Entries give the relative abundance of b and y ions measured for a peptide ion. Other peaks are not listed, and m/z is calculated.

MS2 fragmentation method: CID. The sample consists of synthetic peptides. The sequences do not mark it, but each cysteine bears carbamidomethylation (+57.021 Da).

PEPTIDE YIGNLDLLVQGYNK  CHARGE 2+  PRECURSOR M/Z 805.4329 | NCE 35
```
261.156 / 90 = y2+;
277.155 / 70 = b2+;
334.176 / 40 = b3+;
411.229 / 20 = y7++;
424.219 / 70 = y3+;
448.219 / 90 = b4+;
467.771 / 20 = y8++;
481.241 / 609 = y4+;
525.285 / 20 = y9++;
561.303 / 170 = b5+;
581.827 / 40 = y10++;
609.299 / 689 = y5+;
638.848 / 20 = y11++;
667.359 / 150 = y12++;
676.330 / 260 = b6+;
708.367 / 939 = y6+;
723.901 / 110 = y13++;
789.414 / 280 = b7+;
821.452 / 639 = y7+;
902.498 / 240 = b8+;
934.536 / 490 = y8+;
1001.567 / 360 = b9+;
1049.563 / 999 = y9+;
1129.625 / 330 = b10+;
1162.647 / 390 = y10+;
1186.647 / 80 = b11+;
1276.690 / 120 = y11+;
1333.711 / 909 = y12+;
1349.710 / 170 = b12+;
1446.795 / 40 = y13+;
1463.753 / 100 = b13+
```

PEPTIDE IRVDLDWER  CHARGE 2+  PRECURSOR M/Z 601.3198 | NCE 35
```
175.119 / 40 = y1+;
270.192 / 50 = b2+;
304.162 / 10 = y2+;
369.261 / 10 = b3+;
484.288 / 360 = b4+;
490.241 / 949 = y3+;
544.778 / 30 = y8++;
712.399 / 999 = b6+;
718.352 / 330 = y5+;
833.379 / 70 = y6+;
898.478 / 70 = b7+;
932.447 / 160 = y7+;
1027.521 / 190 = b8+
```

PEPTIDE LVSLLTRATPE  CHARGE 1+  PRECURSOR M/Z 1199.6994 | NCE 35
```
413.276 / 50 = b4+;
526.360 / 100 = b5+;
573.299 / 70 = y5+;
627.408 / 70 = b6+;
674.347 / 90 = y6+;
783.509 / 999 = b7+;
787.431 / 90 = y7+;
854.546 / 270 = b8+;
900.515 / 140 = y8+;
955.594 / 689 = b9+;
987.547 / 140 = y9+;
1052.646 / 330 = b10+;
1086.615 / 60 = y10+
```

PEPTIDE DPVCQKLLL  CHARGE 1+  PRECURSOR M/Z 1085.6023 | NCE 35
```
472.186 / 20 = b4+;
486.365 / 20 = y4+;
600.245 / 70 = b5+;
614.424 / 20 = y5+;
728.340 / 120 = b6+;
774.454 / 90 = y6+;
841.424 / 420 = b7+;
873.523 / 30 = y7+;
954.508 / 999 = b8+;
970.575 / 929 = y8+
```

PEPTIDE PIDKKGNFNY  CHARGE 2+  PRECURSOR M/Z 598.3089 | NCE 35
```
182.081 / 143 = y1+;
211.144 / 198 = b2+;
291.684 / 22 = b5++;
296.124 / 88 = y2+;
326.171 / 340 = b3+;
371.680 / 11 = y6++;
377.216 / 22 = b7++;
435.727 / 55 = y7++;
443.193 / 66 = y3+;
450.751 / 132 = b8++;
454.266 / 154 = b4+;
493.241 / 198 = y8++;
507.772 / 999 = b9++;
549.783 / 307 = y9++;
557.235 / 33 = y4+;
582.361 / 132 = b5+;
614.257 / 33 = y5+;
639.382 / 44 = b6+;
742.352 / 187 = y6+;
753.425 / 121 = b7+;
870.447 / 362 = y7+;
900.494 / 285 = b8+;
985.474 / 736 = y8+;
1014.537 / 132 = b9+;
1098.558 / 77 = y9+
```

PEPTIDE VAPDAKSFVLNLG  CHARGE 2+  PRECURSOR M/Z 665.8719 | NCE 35
```
303.166 / 20 = y3+;
416.250 / 40 = y4+;
454.230 / 20 = b5+;
514.792 / 10 = b10++;
515.319 / 20 = y5+;
571.814 / 100 = b11++;
580.819 / 999 = y11++;
582.325 / 30 = b6+;
616.338 / 20 = y12++;
628.356 / 320 = b12++;
749.419 / 10 = y7+;
816.425 / 40 = b8+;
877.514 / 40 = y8+;
915.493 / 70 = b9+;
948.551 / 20 = y9+;
1028.578 / 80 = b10+;
1142.620 / 40 = b11+;
1160.631 / 30 = y11+
```

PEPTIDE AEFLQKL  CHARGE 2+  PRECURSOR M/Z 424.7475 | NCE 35
```
132.102 / 60 = y1+;
201.087 / 410 = b2+;
260.197 / 120 = y2+;
324.708 / 110 = y5++;
348.155 / 150 = b3+;
359.200 / 190 = b6++;
388.255 / 170 = y3+;
389.229 / 60 = y6++;
461.239 / 110 = b4+;
501.340 / 200 = y4+;
589.298 / 170 = b5+;
648.408 / 999 = y5+;
717.393 / 280 = b6+
```

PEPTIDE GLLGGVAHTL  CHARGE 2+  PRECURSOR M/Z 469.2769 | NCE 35
```
171.113 / 130 = b2+;
233.150 / 50 = y2+;
284.197 / 230 = b3+;
299.171 / 10 = y6++;
327.682 / 20 = y7++;
341.218 / 190 = b4+;
353.206 / 20 = b8++;
370.208 / 140 = y3+;
384.224 / 999 = y8++;
398.240 / 90 = b5+;
403.730 / 40 = b9++;
441.246 / 450 = y4+;
497.308 / 270 = b6+;
540.314 / 110 = y5+;
568.345 / 90 = b7+;
597.336 / 360 = y6+;
654.357 / 819 = y7+;
705.404 / 70 = b8+;
767.441 / 330 = y8+;
806.452 / 50 = b9+
```

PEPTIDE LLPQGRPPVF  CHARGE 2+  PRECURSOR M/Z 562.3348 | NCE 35
```
449.251 / 999 = y8++;
459.260 / 20 = y4+;
479.795 / 20 = b9++;
665.409 / 20 = b6+;
672.383 / 10 = y6+;
897.494 / 30 = y8+
```

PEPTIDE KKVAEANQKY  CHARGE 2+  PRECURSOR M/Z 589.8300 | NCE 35
```
182.081 / 10 = y1+;
257.197 / 40 = b2+;
310.176 / 60 = y2+;
356.266 / 50 = b3+;
371.216 / 50 = b7++;
427.303 / 60 = b4+;
435.246 / 20 = b8++;
499.293 / 999 = b9++;
525.783 / 370 = y9++;
552.278 / 50 = y4+;
556.345 / 160 = b5+;
623.315 / 80 = y5+;
627.382 / 50 = b6+;
741.425 / 70 = b7+;
823.394 / 210 = y7+;
869.484 / 210 = b8+;
922.463 / 250 = y8+;
997.579 / 10 = b9+;
1050.558 / 30 = y9+
```

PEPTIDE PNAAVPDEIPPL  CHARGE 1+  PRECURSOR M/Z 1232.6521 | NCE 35
```
354.177 / 10 = b4+;
453.246 / 90 = b5+;
550.298 / 20 = b6+;
665.325 / 50 = b7+;
780.414 / 280 = y7+;
794.368 / 100 = b8+;
879.482 / 120 = y8+;
907.452 / 999 = b9+;
1004.505 / 80 = b10+;
1021.556 / 30 = y10+;
1101.557 / 160 = b11+
```